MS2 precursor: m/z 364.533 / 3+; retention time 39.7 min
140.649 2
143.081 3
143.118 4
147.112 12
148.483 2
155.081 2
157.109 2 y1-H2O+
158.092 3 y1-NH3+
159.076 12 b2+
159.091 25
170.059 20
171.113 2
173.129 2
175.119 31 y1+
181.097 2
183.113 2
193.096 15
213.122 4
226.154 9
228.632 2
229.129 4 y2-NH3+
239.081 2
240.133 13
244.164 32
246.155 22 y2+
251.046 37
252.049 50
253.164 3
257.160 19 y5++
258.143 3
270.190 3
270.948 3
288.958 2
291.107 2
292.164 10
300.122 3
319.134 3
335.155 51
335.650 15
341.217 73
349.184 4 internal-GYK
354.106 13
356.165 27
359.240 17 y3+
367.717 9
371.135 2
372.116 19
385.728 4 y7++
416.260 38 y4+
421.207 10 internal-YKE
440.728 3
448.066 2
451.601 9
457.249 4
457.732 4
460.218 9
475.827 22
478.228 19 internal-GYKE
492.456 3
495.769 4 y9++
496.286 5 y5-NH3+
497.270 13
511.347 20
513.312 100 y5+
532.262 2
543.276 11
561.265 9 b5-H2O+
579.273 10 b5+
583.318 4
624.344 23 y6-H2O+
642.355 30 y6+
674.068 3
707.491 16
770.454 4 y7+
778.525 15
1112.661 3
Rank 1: TGYKEPGIAR
How sure: near certain, 99%
Calculated monoisotopic mass: 1090.5771 Da
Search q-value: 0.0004
Observed mass: 1090.577 Da
Order not shown by the fragments: none

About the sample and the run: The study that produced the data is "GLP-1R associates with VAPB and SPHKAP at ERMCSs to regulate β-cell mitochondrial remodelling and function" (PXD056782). Source organism: Rattus norvegicus. Experimental condition: material: beta cell line (insulinoma cells); extract: anti-FLAG co-immunoprecipitate, on-bead tryptic digest. The digest was prepared with trypsin. Spectra were recorded on Q Exactive using HCD fragmentation.